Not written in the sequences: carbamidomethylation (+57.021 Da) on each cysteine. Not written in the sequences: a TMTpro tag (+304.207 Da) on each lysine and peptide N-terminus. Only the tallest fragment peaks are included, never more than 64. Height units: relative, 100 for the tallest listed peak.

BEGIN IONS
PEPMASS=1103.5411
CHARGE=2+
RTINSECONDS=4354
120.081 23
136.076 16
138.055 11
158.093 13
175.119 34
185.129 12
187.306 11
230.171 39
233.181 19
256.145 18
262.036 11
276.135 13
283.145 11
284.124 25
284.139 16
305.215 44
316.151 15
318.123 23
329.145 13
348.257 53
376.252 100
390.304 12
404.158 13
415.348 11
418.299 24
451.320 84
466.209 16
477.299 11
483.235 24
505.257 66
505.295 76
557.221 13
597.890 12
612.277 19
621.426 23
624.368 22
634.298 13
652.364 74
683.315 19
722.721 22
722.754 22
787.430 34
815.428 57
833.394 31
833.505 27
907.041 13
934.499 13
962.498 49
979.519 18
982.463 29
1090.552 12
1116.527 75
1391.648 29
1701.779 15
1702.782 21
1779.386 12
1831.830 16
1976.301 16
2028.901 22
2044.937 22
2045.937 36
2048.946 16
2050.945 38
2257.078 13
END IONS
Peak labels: 120.081 Imm-F | 136.076 Imm-Y | 158.093 y1-NH3 | 175.119 y1 | 256.145 internal-PW-CO | 276.135 internal-FQ | 284.139 internal-PW | 305.215 tag ion | 318.123 y2-NH3 | 329.145 internal-AQE | 348.257 a1 | 376.252 b1 | 477.299 a2 | 483.235 internal-QPWA | 505.257 y4 | 505.295 b2 | 612.277 internal-PWAQE | 624.368 a3 | 634.298 y5 | 652.364 b3 | 683.315 internal-PWAQEA | 787.430 a4 | 815.428 b4 | 833.394 y7 | 934.499 a5 | 962.498 b5 | 1090.552 b6 | 1116.527 y9 | 1391.648 y11 | 1701.779 y13 | 1702.782 y13 isotope
Sequences that fit:
- AEFYFQPWAQEAVCR (0.99)
Formula: C96[13C]7H145N23[15N]2O27S
Monoisotopic mass: 2205.0638 Da
Precursor error: +1.7 ppm
Bonds covered: 10 of 14
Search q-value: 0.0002
Organism: Rattus norvegicus
Observed mass: 2205.068 Da
Residues whose order the peaks leave open: P7-W8, A9-Q10, A12-C14

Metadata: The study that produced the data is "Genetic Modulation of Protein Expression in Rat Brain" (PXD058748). Organism of origin: Rattus norvegicus. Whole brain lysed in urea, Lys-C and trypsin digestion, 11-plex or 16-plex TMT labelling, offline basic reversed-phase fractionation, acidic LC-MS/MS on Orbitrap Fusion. Digestion: trypsin. The peptide ions were fragmented by HCD; the mass spectrometer was Orbitrap Fusion.